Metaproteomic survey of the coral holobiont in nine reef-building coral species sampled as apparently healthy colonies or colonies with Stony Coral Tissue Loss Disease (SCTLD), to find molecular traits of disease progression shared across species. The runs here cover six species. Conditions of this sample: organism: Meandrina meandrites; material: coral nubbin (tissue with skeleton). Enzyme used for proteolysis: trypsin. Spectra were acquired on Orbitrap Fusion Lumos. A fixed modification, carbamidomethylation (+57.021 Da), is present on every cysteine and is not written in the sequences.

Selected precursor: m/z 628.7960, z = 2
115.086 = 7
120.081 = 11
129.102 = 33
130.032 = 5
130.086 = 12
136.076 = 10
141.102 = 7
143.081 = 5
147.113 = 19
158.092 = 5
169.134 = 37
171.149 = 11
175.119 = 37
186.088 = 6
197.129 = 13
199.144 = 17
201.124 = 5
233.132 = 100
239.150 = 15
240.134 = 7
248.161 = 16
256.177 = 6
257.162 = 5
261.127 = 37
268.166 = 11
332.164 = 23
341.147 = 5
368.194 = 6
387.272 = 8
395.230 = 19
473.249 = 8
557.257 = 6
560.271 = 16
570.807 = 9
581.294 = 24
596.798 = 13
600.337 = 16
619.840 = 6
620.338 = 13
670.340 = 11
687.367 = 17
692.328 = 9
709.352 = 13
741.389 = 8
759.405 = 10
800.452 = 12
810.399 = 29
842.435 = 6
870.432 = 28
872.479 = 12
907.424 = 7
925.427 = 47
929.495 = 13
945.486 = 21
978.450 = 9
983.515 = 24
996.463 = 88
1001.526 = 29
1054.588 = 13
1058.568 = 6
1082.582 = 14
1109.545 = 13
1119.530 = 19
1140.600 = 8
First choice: M(+15.99)LADTQGEFTK (confident)
Mods: oxidation on M1; Intensity explained: 52%; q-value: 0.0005
Peak assignments:
147.113  y1
248.161  y2
395.230  y3
581.294  y5
709.352  y6
810.399  y7
925.427  y8
996.463  y9
1109.545  y10
261.127  b2
332.164  b3
129.102  y1-H2O
130.086  y1-NH3
692.328  y6-NH3
907.424  y8-H2O
978.450  y9-H2O
197.129  b2-CH4SO
268.166  b3-CH4SO
233.132  a2
596.798  parent-CH4SO²⁺
158.092  int QG-CO
186.088  int QG
120.081  immonium F